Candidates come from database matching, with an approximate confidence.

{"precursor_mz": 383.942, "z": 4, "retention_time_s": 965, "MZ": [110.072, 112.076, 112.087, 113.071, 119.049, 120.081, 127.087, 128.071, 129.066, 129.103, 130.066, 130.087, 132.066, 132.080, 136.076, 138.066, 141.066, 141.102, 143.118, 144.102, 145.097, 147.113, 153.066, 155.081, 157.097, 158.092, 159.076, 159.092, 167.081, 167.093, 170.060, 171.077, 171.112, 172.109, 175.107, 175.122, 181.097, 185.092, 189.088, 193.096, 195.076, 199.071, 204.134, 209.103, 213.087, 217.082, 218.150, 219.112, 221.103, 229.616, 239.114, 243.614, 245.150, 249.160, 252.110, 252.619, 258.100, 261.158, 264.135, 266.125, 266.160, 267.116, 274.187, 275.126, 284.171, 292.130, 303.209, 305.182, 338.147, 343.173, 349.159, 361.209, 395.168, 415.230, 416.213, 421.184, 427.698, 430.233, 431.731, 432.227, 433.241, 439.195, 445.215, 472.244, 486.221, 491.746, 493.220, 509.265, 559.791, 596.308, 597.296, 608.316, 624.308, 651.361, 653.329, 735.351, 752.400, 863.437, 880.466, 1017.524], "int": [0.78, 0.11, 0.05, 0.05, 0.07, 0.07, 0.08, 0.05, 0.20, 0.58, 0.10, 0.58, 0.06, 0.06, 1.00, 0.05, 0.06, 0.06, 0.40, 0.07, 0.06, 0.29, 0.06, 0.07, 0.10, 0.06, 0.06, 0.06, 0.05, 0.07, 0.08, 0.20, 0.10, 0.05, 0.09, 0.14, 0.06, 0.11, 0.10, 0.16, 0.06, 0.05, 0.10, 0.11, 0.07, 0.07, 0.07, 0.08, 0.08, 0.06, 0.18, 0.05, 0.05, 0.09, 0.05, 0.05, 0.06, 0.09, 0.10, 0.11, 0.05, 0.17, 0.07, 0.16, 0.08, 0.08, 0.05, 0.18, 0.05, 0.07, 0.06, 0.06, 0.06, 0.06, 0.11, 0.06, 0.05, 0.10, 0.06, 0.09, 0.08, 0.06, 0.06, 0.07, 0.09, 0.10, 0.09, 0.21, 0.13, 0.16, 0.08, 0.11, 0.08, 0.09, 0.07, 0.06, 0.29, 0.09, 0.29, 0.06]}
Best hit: no peptide assigned
Precursor neutral mass: 1531.739 Da

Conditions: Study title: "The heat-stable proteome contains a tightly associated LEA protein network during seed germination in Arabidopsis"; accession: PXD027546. Biological source: Arabidopsis thaliana. Recorded for this sample: strain: Col-0; genotype: wild type; extract: heat-stable protein fraction. Digest: trypsin. Setup: Q Exactive HF, HCD.